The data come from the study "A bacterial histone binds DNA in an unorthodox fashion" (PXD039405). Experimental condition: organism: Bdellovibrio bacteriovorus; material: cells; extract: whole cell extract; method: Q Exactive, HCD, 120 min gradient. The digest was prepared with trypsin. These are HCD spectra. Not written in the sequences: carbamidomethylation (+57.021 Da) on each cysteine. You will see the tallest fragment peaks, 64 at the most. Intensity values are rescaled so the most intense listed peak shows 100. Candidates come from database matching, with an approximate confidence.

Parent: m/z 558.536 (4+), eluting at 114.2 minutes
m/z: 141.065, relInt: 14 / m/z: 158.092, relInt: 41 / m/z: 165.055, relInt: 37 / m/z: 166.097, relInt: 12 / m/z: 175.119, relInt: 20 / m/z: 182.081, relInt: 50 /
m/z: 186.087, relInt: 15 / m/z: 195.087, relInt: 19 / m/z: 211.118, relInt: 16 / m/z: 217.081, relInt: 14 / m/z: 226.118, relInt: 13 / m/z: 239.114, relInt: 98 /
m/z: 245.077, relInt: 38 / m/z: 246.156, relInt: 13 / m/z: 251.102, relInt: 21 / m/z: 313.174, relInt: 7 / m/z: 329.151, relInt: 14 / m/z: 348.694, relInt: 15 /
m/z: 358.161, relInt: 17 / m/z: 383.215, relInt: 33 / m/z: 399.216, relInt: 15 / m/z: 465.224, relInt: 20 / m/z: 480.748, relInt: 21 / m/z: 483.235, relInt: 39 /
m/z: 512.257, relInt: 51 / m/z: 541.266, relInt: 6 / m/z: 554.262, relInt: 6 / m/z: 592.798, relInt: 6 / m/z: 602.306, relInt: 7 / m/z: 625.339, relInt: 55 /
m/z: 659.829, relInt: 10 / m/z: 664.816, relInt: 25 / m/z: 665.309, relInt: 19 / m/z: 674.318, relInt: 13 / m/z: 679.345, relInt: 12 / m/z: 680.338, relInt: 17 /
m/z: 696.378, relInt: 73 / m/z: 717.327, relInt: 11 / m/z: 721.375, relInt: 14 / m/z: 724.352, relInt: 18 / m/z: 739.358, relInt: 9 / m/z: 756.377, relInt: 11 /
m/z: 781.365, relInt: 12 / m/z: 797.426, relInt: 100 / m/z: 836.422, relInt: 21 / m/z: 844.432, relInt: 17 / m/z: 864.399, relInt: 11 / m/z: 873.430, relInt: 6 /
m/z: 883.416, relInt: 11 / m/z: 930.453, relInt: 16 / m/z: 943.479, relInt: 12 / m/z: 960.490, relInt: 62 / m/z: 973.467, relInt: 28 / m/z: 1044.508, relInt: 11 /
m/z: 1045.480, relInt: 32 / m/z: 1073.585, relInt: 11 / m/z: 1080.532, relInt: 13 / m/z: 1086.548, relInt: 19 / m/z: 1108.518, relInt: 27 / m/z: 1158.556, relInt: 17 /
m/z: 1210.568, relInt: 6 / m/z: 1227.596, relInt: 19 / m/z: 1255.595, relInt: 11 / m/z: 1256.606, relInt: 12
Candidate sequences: {"NAFRPQTVDELYTALEHAR": 0.99}
Mods: none
Share of listed intensity explained: 44%
Protein match: 1,4-dihydroxy-2-naphthoyl-CoA synthase (menB, A0A150WP56)
Position in protein: 44-62
Species: Bdellovibrio bacteriovorus
Order not fixed by the main ion series: N1-A2, F3-E10
What each peak is: 797.43 -> y7, 696.38 -> y6, 960.49 -> y8, 625.34 -> y5, 512.26 -> y4, 158.09 -> a2, 245.08 -> int(DE), 383.22 -> y3, 480.75 -> y8++, 175.12 -> y1, 358.16 -> int(DEL), 1158.56 -> b10, 186.09 -> b2, 348.69 -> y6++, 399.22 -> y7++, 217.08 -> int(DE-CO), 246.16 -> y2, 226.12 -> int(PQ), 679.35 -> y6-NH3, 313.17 -> y5++